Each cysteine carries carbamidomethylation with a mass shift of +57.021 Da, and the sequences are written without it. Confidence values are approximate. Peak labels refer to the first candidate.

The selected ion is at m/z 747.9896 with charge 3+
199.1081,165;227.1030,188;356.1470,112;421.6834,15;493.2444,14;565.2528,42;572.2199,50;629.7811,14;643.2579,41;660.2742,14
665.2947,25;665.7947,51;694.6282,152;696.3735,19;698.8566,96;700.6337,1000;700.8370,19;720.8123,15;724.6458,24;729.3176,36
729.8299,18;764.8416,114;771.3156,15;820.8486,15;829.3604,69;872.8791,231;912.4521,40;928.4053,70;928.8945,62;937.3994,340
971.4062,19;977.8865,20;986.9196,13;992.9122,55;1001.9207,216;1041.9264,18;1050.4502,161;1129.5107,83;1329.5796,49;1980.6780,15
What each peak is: 696.3735: y5+ | 912.4521: y7+ | 1129.5107: y9+ | 565.2528: y9++ | 629.7811: y10++ | 1329.5796: y11+ | 665.2947: y11++ | 729.3176: y12++ | 764.8416: y13++ | 829.3604: y14++ | 872.8791: y15++ | 937.3994: y16++ | 1001.9207: y17++ | 1050.4502: y18++ | 700.6337: y18+++ | 720.8123: y12-NH3++ | 820.8486: y14-NH3++ | 928.4053: y16-H2O++ | 928.8945: y16-NH3++ | 992.9122: y17-H2O++ | 1041.9264: y18-NH3++ | 199.1081: internal PE-CO | 227.1030: internal PE | 356.1470: internal PEE | 572.2199: internal PEESE | 643.2579: internal PEESEA
Possible sequences: {"AAPEESEAQAEGCSEERTYK": "99%"}
Elemental formula: C90H140N26O39S
Precursor mass error: -1.0 ppm
Backbone bonds with an ion: 12 of 19
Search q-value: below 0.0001
Taxon: Mus musculus
Measured neutral mass: 2240.947 Da
Stretches of unproven order: G12-C13, S14-E15, E16-K20

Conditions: Sample species: Mus musculus. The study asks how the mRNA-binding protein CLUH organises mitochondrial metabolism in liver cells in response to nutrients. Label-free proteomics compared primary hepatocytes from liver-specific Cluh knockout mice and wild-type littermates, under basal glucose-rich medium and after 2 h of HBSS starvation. Sample details: material: primary hepatocytes; genotype: liver-specific Cluh knockout. Proteins were subjected to digestion with trypsin. The mass spectrometer used was Q Exactive, with HCD as the fragmentation method.